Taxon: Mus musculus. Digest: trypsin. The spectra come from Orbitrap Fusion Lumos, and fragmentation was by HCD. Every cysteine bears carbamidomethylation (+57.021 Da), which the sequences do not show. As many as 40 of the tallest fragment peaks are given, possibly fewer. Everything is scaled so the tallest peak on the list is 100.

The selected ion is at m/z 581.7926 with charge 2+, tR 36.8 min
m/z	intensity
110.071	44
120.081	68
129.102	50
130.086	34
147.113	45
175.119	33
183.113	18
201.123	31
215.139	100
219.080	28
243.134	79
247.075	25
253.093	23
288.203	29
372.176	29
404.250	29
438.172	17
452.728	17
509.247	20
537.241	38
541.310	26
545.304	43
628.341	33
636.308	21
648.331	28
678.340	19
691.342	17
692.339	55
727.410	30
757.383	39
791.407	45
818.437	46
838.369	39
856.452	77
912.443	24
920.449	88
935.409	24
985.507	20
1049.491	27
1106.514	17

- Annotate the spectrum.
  {"y1 +R": 175.119, "y2 +L": 288.203, "y4 +QE": 545.304, "y5 +M(ox)": 692.339, "y6 +V": 791.407, "y7 +E": 920.449, "y8 +E": 1049.491, "b2 +LE": 243.134, "b3 +E": 372.176, "y5-CH4SO": 628.341, "y6-CH4SO": 727.410, "y7-CH4SO": 856.452, "a2": 215.139}

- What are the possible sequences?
  LEEVM(ox)QELR
Conf.: very high
Further peaks fit a co-eluting peptide: GQDHVVSDFSEHGSLK (3+), giving y1 147.113, y4 404.250, b4 438.172, b5 537.241, y5 541.310, b6 636.308, y7 757.383, b8 838.369, y10 1106.514